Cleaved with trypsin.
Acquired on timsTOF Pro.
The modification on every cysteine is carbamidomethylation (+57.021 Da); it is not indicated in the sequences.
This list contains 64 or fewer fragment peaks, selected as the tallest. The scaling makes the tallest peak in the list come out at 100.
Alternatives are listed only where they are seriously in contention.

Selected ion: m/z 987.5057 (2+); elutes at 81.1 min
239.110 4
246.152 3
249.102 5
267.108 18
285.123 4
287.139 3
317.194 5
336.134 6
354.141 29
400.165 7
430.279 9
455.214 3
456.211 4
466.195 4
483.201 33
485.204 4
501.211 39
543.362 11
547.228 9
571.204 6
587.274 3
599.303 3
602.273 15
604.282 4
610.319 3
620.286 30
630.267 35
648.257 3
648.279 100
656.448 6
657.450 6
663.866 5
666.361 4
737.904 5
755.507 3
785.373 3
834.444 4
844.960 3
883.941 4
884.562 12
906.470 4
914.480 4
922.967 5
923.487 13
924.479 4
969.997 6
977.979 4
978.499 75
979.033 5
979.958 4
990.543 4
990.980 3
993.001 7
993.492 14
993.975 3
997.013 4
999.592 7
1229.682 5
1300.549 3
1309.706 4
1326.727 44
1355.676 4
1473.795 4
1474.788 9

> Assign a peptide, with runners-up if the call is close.
1) EHSFFPTEDEVLLIAAR (99%)

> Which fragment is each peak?
239.110 a2 | 246.152 y2 | 249.102 b2-18 | 267.108 b2 | 317.194 y3 | 336.134 b3-18 | 354.141 b3 | 430.279 y4 | 483.201 b4-18 | 501.211 b4 | 543.362 y5 | 620.286 a5 | 630.267 b5-18 | 648.279 b5 | 656.448 y6 | 663.866 y12^2 | 755.507 y7 | 884.562 y8 | 914.480 y16-17^2 | 922.967 y16^2 | 978.499 precursor-18^2 | 999.592 y9 | 1229.682 y11 | 1300.549 b11-18 | 1309.706 y12-17 | 1326.727 y12 | 1473.795 y13

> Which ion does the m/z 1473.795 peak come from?
Assignment for m/z 1473.795: y13, i.e. the last 13 residues (FPTEDEVLLIAAR), charge 1+.

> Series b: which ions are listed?
b2, b3, b4 and b5.